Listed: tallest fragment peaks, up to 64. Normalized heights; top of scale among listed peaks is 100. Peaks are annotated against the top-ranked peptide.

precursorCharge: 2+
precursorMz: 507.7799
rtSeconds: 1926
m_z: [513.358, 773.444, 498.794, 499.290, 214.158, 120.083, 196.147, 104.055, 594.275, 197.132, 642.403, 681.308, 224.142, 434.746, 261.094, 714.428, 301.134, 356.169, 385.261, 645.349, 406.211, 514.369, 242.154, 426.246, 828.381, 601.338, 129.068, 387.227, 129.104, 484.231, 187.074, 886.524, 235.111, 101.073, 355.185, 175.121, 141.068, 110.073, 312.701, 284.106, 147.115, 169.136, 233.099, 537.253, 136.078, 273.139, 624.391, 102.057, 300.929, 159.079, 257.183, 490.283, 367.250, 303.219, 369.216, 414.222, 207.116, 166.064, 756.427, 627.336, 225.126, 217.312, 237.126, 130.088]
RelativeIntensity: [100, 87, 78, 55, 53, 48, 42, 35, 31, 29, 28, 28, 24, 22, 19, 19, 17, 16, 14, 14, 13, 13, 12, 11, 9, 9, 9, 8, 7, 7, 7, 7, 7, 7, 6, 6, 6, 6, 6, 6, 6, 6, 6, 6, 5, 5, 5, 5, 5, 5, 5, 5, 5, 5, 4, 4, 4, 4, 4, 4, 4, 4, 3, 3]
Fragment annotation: 714.428 = y6; 301.134 = b2; 426.246 = y7 2+; 601.338 = y5; 175.121 = y1; 110.073 = H immonium; 136.078 = Y immonium; 273.139 = a2; 102.057 = E immonium; 414.222 = b3
Call: YHLVETPR
Confidence in the match: very likely
Molecular formula: C46H71N13O13 | Calculated mass: 1013.5294 Da | Explained intensity: 9% | From protein: GIY-YIG domain-containing protein (BTBSAS_170011, A0A1D2KEK8) | Location: 112-119 | Measured neutral mass: 1013.545 Da | Residues whose order the peaks leave open: V4-P7
Further peaks fit a co-eluting peptide: QIMEPLRK [z=2] - 147.115 = y1; 242.154 = b2; 303.219 = y2; 513.358 = y4; 642.403 = y5; 773.444 = y6; 886.524 = y7

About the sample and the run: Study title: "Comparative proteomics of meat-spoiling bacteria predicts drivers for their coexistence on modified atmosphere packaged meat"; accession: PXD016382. Experimental condition: material: bacterial cells; medium: meat simulation medium; time: exponential growth phase. Digest: trypsin. Instrument: Q Exactive HF-X, HCD.